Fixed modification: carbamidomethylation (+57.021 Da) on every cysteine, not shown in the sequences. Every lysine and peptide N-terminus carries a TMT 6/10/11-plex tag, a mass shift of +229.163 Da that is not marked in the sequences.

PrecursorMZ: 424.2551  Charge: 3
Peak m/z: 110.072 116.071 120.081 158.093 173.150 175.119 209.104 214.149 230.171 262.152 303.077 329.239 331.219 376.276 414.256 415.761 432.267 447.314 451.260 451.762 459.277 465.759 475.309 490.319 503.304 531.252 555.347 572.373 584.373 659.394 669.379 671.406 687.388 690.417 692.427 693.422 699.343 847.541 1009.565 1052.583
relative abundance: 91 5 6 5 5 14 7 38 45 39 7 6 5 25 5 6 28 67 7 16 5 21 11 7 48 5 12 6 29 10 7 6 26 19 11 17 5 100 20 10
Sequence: TTAPSHAK
P(correct): 0.99
Error: -1.0 ppm; Explained intensity: 51%
Peak assignments: 110.072: Imm-H | 209.104: int HA | 230.171: tag ion | 331.219: b1 | 376.276: y1 | 414.256: b2-H2O | 432.267: b2 | 447.314: y2 | 475.309: a3 | 503.304: b3 | 584.373: y3 | 659.394: a5 | 669.379: b5-H2O | 671.406: y4 | 687.388: b5

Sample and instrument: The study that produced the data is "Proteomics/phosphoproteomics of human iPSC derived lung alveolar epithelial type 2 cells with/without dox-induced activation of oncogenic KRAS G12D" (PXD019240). Sample from Homo sapiens. Experimental condition: strain: iPSC line with NKX2-1 GFP and SFTPC tdTomato reporters; material: iPSC-derived alveolar epithelial type 2 cells; genotype: doxycycline-inducible KRAS G12D in AAVS1; extract: whole proteome; tmt mix: doxycycline vs vehicle. Protein digestion was performed with trypsin. The peptides were measured on Q Exactive HF-X. Note that fragments of known charge are reported as if singly charged.